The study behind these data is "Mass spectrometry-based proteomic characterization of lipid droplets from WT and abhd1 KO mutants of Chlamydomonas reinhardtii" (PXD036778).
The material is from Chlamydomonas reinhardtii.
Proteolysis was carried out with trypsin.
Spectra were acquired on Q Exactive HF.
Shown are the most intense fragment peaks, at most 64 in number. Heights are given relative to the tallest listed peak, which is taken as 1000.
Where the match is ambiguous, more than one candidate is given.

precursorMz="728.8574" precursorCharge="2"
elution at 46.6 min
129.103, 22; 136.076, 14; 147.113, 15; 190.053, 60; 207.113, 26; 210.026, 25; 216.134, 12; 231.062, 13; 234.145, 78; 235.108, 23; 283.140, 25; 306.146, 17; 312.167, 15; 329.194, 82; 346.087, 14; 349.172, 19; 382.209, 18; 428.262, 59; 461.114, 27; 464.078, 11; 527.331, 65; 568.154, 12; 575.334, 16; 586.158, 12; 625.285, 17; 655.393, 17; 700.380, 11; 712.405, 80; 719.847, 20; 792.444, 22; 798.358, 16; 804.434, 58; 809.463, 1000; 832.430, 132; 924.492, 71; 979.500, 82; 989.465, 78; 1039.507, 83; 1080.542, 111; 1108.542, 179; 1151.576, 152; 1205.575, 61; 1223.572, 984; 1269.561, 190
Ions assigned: 147.11 y1 +K | 234.15 y2 +S | 349.17 y3 +D | 625.29 y5 +FE | 1151.58 y9 | 235.11 b2 +AY | 306.15 b3 +A | 575.33 b5 +LR | 832.43 b7 +QE | 979.50 b8 +F | 1108.54 b9 +E | 1223.57 b10 +D | 129.10 y1-H2O | 216.13 y2-H2O | 207.11 a2 | 804.43 a7 | 1080.54 a9 | 719.85 precursor-H2O^2 | 136.08 imm. Y
Proposed peptides:
1) AYALRQEFEDSK | 0.99
Mods: none
Elemental formula: C64H97N17O22
Mass error: +0.6 ppm
Explained intensity: 49%
Bond coverage: 8 of 11
Measured neutral mass: 1455.700 Da
Order taken from the database: A1-Y2, L4-R5, Q6-E7